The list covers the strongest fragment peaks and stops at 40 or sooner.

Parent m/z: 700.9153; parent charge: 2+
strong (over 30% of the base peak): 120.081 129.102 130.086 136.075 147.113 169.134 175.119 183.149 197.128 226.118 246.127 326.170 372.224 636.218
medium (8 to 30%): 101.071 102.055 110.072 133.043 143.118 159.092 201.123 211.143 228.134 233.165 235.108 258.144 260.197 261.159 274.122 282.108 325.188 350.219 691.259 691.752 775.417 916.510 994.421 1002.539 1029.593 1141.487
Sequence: PLDIQLHVLPQK (prob. 0.55); alternatively anything else (prob. 0.45)
Interpreted peaks: 147.113 [y1 +K], 372.224 [y3 +PQ], 211.143 [b2 +PL], 326.170 [b3 +D], 916.510 [b8], 1029.593 [b9 +L], 129.102 [y1-H2O], 130.086 [y1-NH3], 258.144 [y2-NH3], 183.149 [a2], 350.219 [internal LHV], 101.071 [imm. Q], 110.072 [imm. H]

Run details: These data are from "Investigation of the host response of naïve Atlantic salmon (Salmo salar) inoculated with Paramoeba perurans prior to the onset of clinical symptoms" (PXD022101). Derived from Salmo salar. Recorded for this sample: material: blood serum. Proteins were cut into peptides with trypsin. How were the spectra acquired? On Q Exactive, using HCD.